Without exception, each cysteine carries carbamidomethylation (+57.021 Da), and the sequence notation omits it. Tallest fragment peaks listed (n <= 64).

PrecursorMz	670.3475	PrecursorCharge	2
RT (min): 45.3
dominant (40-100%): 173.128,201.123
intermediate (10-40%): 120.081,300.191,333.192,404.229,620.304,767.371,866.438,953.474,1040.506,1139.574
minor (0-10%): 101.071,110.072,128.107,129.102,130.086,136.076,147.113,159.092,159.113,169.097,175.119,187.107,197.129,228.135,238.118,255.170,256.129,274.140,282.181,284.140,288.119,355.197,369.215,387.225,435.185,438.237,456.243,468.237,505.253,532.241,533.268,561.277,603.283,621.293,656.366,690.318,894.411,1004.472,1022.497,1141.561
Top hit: SIVSSVFSEAWK
Est. probability: 0.99
PTMs: none; Formula: C62H94N14O19; Monoisotopic mass: 1338.6820 Da; Error: -1.1 ppm; Intensity explained: 90%; Bond coverage: 10 of 11; Protein's organism: Homo sapiens; Order taken from the database: S1-I2
Peak assignments:
m/z 120.081: immonium F
m/z 129.102: y1-H2O
m/z 130.086: y1-NH3
m/z 147.113: y1
m/z 159.092: immonium W
m/z 159.113: internal VS-CO
m/z 169.097: internal VS-H2O
m/z 173.128: a2
m/z 187.107: internal VS
m/z 201.123: b2
m/z 256.129: internal VSS-H2O
m/z 274.140: internal VSS
m/z 282.181: b3-H2O
m/z 288.119: internal SEA
m/z 300.191: b3
m/z 333.192: y2
m/z 369.215: b4-H2O
m/z 387.225: b4
m/z 404.229: y3
m/z 435.185: internal FSEA
m/z 456.243: b5-H2O
m/z 468.237: y8-H2O²⁺
m/z 533.268: y4
m/z 620.304: y5
m/z 767.371: y6
m/z 866.438: y7
m/z 953.474: y8
m/z 1022.497: y9-H2O
m/z 1040.506: y9
m/z 1139.574: y10

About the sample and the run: Sample species: Homo sapiens. The technique used to fragment the peptides was HCD.